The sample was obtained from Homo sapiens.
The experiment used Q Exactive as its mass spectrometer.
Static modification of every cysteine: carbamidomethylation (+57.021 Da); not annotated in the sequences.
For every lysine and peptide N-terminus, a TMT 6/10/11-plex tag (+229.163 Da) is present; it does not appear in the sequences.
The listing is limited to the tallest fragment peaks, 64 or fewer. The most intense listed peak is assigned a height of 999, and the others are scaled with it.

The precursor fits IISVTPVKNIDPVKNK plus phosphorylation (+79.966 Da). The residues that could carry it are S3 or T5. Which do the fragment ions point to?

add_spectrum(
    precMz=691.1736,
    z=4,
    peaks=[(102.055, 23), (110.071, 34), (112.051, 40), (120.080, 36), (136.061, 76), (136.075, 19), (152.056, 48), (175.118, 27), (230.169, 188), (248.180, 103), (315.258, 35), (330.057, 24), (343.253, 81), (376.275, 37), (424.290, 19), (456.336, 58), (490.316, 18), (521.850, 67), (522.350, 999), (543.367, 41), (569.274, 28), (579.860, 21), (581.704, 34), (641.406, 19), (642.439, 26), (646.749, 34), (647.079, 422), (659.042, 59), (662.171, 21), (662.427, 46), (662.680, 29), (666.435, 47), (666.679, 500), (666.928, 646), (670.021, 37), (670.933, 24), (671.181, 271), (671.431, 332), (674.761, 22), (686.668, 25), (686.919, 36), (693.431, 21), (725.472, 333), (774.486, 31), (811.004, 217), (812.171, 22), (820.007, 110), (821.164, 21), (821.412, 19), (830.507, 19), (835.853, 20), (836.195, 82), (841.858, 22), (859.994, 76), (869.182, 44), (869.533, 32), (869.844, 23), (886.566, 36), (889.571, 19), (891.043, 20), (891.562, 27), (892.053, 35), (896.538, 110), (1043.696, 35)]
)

The modification is on T5: IISVT[Phospho]PVKNIDPVKNK. Fits T5, not S3: b3 at 543.367 and b4 at 642.439.

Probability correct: 0.99
Peak assignments: 522.350 [y5++], 666.928 [p-H3PO4++++ M+1], 666.679 [p-H3PO4++++], 647.079 [y11+++], 725.472 [b5-H3PO4], 811.004 [b11-H3PO4++], 230.169 [intact tag], 896.538 [int(PVKNID)], 343.253 [b1], 859.994 [b11++], 456.336 [b2], 543.367 [b3], 376.275 [y1], 686.919 [p-NH3++++], 315.258 [a1], 1043.696 [y5], 581.704 [y9+++], 642.439 [b4], 686.668 [p-H2O++++], 693.431 [y8++], 579.860 [y6++], 424.290 [y3++], 490.316 [y2]